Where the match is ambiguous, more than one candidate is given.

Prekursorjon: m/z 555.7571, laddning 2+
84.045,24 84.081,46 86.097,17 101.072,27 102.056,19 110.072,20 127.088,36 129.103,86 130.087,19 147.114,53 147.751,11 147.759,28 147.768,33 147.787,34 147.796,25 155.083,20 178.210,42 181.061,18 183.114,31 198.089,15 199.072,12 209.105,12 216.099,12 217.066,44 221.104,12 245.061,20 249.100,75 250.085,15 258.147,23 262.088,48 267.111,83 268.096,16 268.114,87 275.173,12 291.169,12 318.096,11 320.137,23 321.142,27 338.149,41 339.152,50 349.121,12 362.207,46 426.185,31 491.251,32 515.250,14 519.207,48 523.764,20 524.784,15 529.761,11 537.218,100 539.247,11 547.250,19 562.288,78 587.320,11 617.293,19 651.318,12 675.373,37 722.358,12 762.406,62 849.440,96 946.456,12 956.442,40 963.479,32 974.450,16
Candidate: M(+15.99)NSSLAESQK
Reliability: very strong, 99%
Calculated mass: 1109.5023 Da; Precursor mass error: -2.4 ppm; Matched intensity: 42%; Bond coverage: 9 of 9; Measured neutral mass: 1109.500 Da
Identified fragments:
849.440: y8
129.103: y1-H2O
562.288: y5
762.406: y7
147.114: y1
262.088: b2
84.081: Imm-K-NH3
362.207: y3
675.373: y6
491.251: y4
963.479: y9
101.072: Imm-Q
84.045: Imm-E-H2O
258.147: y2-NH3
245.061: b2-NH3
523.764: p-CH4SO^2
102.056: Imm-E
130.087: y1-NH3
547.250: p-NH3^2
86.097: Imm-L/I
198.089: b2-CH4SO
275.173: y2
349.121: b3
946.456: y9-NH3

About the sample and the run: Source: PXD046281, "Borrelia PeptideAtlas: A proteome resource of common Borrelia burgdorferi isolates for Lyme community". The sample under study is from Borreliella burgdorferi. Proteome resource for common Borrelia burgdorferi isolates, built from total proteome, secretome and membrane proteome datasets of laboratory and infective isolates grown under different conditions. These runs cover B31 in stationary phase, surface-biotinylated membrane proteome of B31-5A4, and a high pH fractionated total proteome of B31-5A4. The sample: run type: fraction series; strain: B31-5A4; extract: total proteome, high pH reversed-phase fractionation; fraction: fraction 4.